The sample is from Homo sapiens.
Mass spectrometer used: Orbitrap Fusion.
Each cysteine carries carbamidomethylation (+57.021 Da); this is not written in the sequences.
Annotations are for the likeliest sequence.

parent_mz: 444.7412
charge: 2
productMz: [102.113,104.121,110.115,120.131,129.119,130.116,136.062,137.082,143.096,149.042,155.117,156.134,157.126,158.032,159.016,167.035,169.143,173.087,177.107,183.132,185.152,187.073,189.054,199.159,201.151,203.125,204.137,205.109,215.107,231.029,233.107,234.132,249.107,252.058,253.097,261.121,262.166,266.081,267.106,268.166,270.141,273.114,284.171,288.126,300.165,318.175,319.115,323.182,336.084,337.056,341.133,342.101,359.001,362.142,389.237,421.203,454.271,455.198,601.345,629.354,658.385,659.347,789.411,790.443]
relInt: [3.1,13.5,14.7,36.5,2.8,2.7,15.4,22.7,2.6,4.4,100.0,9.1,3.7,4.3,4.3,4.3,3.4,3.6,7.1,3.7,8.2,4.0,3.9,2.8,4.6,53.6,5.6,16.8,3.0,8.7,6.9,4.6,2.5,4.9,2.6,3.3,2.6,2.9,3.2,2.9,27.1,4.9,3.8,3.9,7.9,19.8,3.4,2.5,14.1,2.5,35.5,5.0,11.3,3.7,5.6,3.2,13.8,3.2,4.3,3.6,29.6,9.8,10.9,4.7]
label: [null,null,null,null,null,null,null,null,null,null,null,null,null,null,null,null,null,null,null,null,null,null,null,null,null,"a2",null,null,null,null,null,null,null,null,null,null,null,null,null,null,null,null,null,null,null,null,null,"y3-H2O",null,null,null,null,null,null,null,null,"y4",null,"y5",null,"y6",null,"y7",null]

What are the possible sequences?
VMGFLADK[+8.0142] 99%

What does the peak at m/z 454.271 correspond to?
The m/z 454.271 peak is y4, meaning the last 4 residues (LADK), charge 1+.